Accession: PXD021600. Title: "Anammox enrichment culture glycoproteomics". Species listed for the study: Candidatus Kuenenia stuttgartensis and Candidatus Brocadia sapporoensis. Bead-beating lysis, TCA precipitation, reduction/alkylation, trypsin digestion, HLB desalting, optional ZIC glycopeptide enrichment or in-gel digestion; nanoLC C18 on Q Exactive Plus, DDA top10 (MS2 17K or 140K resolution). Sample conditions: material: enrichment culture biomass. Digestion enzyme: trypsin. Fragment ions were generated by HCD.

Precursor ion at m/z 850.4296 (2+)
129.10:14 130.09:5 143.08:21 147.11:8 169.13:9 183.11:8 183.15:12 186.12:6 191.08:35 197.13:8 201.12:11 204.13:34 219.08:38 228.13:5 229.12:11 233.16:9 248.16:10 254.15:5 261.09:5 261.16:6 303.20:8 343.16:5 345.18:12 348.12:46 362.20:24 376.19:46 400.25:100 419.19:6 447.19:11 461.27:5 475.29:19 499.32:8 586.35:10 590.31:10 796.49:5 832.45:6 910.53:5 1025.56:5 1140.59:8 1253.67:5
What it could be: {"SMEVLDDGGPISVPVGK": 0.99}
Mods: none
Formula: C73H122N18O26S
Precursor mass error: -3.1 ppm
Bond coverage: 13 of 16
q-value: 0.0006
Organism: Kuenenia stuttgartiensis
Observed mass: 1698.845 Da
Residues whose order the peaks leave open: S1-M2, P10-I11
Assigned peaks: 400.25 (y4); 348.12 (b3); 219.08 (b2); 191.08 (a2); 204.13 (y2); 129.10 (y1-H2O); 229.12 (EV internal); 447.19 (b4); 201.12 (IS internal); 586.35 (y6); 169.13 (VP-CO internal); 183.11 (IS-H2O internal); 303.20 (y3); 499.32 (y5); 197.13 (VP internal); 1140.59 (y12); 147.11 (y1); 186.12 (y2-H2O); 419.19 (a4); 261.09 (ME internal); 254.15 (PVG internal); 1253.67 (y13); 130.09 (y1-NH3); 910.53 (y10); 796.49 (y8); 1025.56 (y11)